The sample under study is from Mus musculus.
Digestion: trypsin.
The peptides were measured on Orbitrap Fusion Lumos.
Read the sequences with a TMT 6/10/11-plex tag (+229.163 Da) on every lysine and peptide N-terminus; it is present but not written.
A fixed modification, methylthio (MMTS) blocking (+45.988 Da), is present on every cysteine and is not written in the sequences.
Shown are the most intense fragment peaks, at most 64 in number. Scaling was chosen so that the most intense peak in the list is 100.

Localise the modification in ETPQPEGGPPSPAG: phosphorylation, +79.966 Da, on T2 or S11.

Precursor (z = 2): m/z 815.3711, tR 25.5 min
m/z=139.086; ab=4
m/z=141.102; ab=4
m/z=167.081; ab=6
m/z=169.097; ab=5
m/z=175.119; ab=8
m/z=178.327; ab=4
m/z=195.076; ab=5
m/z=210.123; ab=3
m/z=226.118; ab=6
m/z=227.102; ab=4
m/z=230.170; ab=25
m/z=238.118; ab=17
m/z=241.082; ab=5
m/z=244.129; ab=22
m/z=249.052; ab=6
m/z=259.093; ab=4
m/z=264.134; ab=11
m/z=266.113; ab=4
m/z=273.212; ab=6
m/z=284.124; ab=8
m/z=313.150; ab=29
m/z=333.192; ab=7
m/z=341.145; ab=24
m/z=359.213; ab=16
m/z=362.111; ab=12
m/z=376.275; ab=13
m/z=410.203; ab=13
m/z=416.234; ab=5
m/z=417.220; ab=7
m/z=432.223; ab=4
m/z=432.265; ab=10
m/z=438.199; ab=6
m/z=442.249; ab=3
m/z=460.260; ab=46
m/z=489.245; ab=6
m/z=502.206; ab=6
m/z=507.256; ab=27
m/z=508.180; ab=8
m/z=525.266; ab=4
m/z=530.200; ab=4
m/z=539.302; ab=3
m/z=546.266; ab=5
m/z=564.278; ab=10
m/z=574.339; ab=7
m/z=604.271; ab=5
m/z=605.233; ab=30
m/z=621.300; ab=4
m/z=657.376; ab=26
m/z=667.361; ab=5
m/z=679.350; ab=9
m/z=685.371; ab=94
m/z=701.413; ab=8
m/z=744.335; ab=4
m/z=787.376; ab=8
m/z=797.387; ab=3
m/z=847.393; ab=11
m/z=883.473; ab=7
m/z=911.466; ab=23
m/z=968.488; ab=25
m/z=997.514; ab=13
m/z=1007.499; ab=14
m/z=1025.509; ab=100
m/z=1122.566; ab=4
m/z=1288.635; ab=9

The assignment to S11 agrees with b(2) at 460.260, b(4) at 685.371 and b(8) at 1025.509, while the assignment to T2 does not. The modification is on S11: ETPQPEGGPPS[Phospho]PAG.

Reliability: 99%
Assignments: 244.129 (y(3)) | 508.180 (y(5)) | 605.233 (y(6)) | 359.213 (b(1)) | 460.260 (b(2)) | 685.371 (b(4)) | 911.466 (b(6)) | 968.488 (b(7)) | 1025.509 (b(8)) | 1122.566 (b(9)) | 226.118 (y(3)-18) | 313.150 (y(4)-98) | 410.203 (y(5)-98) | 507.256 (y(6)-98) | 564.278 (y(7)-98) | 621.300 (y(8)-98) | 847.393 (y(10)-98) | 442.249 (b(2)-18) | 539.302 (b(3)-18) | 667.361 (b(4)-18) | 1007.499 (b(8)-18) | 1288.635 (b(11)-98) | 432.265 (a(2)) | 657.376 (a(4)) | 883.473 (a(6)) | 997.514 (a(8)) | 141.102 (internal PA-28) | 169.097 (internal PA) | 227.102 (internal PE) | 266.113 (internal PEG-18) | 284.124 (internal PEG) | 341.145 (internal PEGG) | 362.111 (internal PPS[Phospho]) | 438.199 (internal PEGGP) | 530.200 (internal PPS[Phospho]PA) | 230.170 (cleaved tag)